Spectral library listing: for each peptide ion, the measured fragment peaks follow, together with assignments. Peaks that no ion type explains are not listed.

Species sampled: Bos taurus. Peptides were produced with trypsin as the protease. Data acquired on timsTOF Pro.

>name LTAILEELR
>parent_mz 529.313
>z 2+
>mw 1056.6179
m/z | relative abundance | ion
--- | --- | ---
944.542 | 44 | y8
927.520 | 6 | y8-NH3
926.521 | 3 | y8-H2O
843.489 | 100 | y7
772.448 | 89 | y6
659.366 | 94 | y5
546.284 | 35 | y4
417.239 | 4 | y3
288.203 | 8 | y2
286.173 | 5 | b3
268.164 | 6 | b3-H2O
197.127 | 7 | b2-H2O
Assignment confidence: 99%

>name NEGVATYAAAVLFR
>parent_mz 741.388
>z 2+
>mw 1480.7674
m/z | relative abundance | ion
--- | --- | ---
1238.682 | 21 | y12
1181.676 | 14 | y11
1082.601 | 65 | y10
1011.556 | 72 | y9
910.508 | 46 | y8
859.384 | 11 | b9-H2O
747.447 | 100 | y7
735.334 | 12 | b7
732.878 | 17 | precursor-NH3²⁺
718.317 | 18 | b7-NH3
676.403 | 27 | y6
605.379 | 30 | y5
534.346 | 15 | y4
435.268 | 15 | y3
400.187 | 16 | b4
372.188 | 42 | a4
301.115 | 53 | b3
244.094 | 31 | b2
216.101 | 11 | a2
Assignment confidence: 99%

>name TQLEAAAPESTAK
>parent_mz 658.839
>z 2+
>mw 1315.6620
m/z | relative abundance | ion
--- | --- | ---
1087.552 | 42 | y11
974.466 | 62 | y10
845.433 | 100 | y9
774.395 | 65 | y8
703.358 | 40 | y7
632.320 | 61 | y6
406.224 | 6 | y4
388.222 | 9 | y4-H2O
Assignment confidence: 99%

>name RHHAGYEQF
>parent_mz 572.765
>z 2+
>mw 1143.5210
m/z | relative abundance | ion
--- | --- | ---
979.443 | 100 | b8
851.383 | 92 | b7
851.357 | 11 | y7
823.391 | 32 | a7
722.340 | 43 | b6
694.351 | 42 | a6
564.242 | 8 | precursor-NH3²⁺
563.761 | 18 | precursor-H2O²⁺
559.281 | 25 | b5
502.257 | 37 | b4
485.231 | 9 | b4-NH3
481.718 | 5 | b8-NH3²⁺
474.262 | 11 | a4
431.221 | 27 | b3
426.196 | 55 | b7²⁺
413.217 | 9 | b3-H2O
405.175 | 9 | y3-H2O
294.143 | 16 | y2
292.127 | 5 | internal AGY
280.142 | 11 | b5²⁺
258.108 | 5 | internal EQ
Assignment confidence: 99%